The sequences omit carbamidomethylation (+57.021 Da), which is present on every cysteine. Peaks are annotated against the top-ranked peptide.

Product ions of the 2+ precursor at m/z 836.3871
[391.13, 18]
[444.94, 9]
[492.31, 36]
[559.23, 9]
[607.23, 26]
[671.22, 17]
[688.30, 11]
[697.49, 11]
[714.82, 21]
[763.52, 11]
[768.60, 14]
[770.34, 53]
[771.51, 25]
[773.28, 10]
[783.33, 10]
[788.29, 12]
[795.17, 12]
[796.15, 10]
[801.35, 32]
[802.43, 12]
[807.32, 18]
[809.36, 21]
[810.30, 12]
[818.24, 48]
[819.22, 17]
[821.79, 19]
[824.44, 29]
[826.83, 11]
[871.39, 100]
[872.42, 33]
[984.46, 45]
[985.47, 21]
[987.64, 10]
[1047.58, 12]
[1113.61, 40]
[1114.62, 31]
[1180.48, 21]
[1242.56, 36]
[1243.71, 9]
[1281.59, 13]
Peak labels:
y3 +PFK: 391.13
y4 +T: 492.31
y5 +D: 607.23
y6 +Y: 770.34
y7 +T: 871.39
y8 +I: 984.46
y9 +E: 1113.61
y10 +E: 1242.56
y11^2 +W: 714.82
b4: 559.23
b5 +E: 688.30
b6 +I: 801.35
b9 +TYD: 1180.48
b10 +T: 1281.59
b5-NH3: 671.22
b6-H2O: 783.33
y6+i: 771.51
b6+i: 802.43
y7+i: 872.42
y8+i: 985.47
y9+i: 1114.62
y10+i: 1243.71
ID: WGWEEITYDTPFK
Estimated confidence: almost certain, 99%
PTMs: none
Formula: C81H106N16O23
Explained intensity: 69%
Cleavages seen: 9 of 12
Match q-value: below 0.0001
Neutral mass: 1670.760 Da

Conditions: The sample was obtained from Canis lupus familiaris. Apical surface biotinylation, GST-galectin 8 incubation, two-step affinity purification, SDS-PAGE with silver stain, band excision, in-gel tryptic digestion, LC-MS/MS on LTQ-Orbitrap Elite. Recorded for this sample: treatment: GST-galectin 8 pull-down; extract: apical biotinylation and two-step affinity purification. The protein sample was treated with trypsin for digestion. Instrument and fragmentation method: LTQ Orbitrap Elite, CID. Fragment tolerance: 0.5 m/z.